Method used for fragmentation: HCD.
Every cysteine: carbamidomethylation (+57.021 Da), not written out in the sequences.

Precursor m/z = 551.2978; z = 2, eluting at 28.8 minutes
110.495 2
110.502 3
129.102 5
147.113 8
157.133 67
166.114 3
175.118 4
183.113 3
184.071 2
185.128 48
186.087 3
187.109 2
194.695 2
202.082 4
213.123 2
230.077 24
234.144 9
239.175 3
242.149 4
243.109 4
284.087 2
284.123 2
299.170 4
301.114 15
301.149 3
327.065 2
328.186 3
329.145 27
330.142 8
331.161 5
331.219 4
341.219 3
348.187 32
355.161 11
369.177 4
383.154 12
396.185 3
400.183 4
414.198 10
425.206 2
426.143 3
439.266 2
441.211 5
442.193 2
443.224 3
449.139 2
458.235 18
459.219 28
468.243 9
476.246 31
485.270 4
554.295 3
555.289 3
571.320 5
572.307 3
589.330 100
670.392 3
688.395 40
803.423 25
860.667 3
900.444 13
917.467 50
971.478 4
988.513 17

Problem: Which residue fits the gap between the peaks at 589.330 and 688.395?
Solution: Gap of 99.065 observed, consistent with residue mass 99.068 for valine (V).

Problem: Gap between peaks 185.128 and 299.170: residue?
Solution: The distance between the peaks is 114.042, which fits the residue mass of asparagine (N), 114.043.

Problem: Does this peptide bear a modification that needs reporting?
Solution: No modification to report.

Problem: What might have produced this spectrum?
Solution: LANDVIQNSK (0.99)

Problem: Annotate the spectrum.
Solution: 147.113 y1, 234.144 y2, 348.187 y3, 476.246 y4, 589.330 y5, 688.395 y6, 803.423 y7, 917.467 y8, 988.513 y9, 185.128 b2, 299.170 b3, 414.198 b4, 129.102 y1-H2O, 331.161 y3-NH3, 458.235 y4-H2O, 459.219 y4-NH3, 571.320 y5-H2O, 572.307 y5-NH3, 670.392 y6-H2O, 900.444 y8-NH3, 971.478 y9-NH3, 396.185 b4-H2O, 157.133 a2, 184.071 NS-H2O internal, 186.087 AN internal, 202.082 NS internal, 230.077 ND internal, 242.149 IQ internal, 243.109 QN internal, 301.114 AND internal, 328.186 DVI internal, 329.145 NDV internal, 330.142 QNS internal, 341.219 VIQ internal, 400.183 ANDV internal, 443.224 IQNS internal

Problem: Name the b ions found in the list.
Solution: b2, b3 and b4.

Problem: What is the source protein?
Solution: Regulation of nuclear pre-mRNA domain-containing protein 1B (RPRD1B, Q9NQG5), residues 62 to 71 (other genes whose proteins hold it: 1).